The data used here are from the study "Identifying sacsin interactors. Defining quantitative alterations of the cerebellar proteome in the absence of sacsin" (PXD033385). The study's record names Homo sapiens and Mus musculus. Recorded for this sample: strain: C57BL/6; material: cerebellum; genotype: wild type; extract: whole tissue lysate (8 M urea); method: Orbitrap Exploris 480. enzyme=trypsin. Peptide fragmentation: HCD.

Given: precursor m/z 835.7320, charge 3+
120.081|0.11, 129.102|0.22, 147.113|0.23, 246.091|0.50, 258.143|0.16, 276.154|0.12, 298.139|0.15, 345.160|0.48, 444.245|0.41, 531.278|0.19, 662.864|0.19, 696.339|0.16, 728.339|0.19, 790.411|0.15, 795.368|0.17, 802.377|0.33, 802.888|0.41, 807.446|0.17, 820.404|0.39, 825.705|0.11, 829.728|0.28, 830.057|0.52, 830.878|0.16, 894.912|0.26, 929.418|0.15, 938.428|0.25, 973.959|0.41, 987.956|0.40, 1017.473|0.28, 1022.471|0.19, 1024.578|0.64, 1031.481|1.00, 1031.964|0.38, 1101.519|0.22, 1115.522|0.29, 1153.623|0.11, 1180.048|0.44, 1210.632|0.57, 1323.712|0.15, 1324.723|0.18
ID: RYFGGTEDRLSC[+57.0215]FAQSVSPAEK
Match confidence: 0.90
PTMs: carbamidomethylation on C12
Elemental formula: C108H165N31O36S
Explained intensity: 50%
Bonds covered: 9 of 21
Species: Mus musculus
Observed mass: 2504.174 Da
What each peak is:
120.08 imm. F
129.10 y1-H2O
147.11 y1
258.14 y2-H2O
276.15 y2
298.14 int(PAE)
444.25 y4
531.28 y5
790.41 y14^2+
795.37 b13^2+
829.73 p-H2O^3+
830.06 p-NH3^3+
830.88 b14^2+
894.91 b15^2+
929.42 b16-H2O^2+
938.43 b16^2+
987.96 b17^2+
1022.47 b18-H2O^2+
1031.48 b18^2+
1115.52 b20^2+
1180.05 b21^2+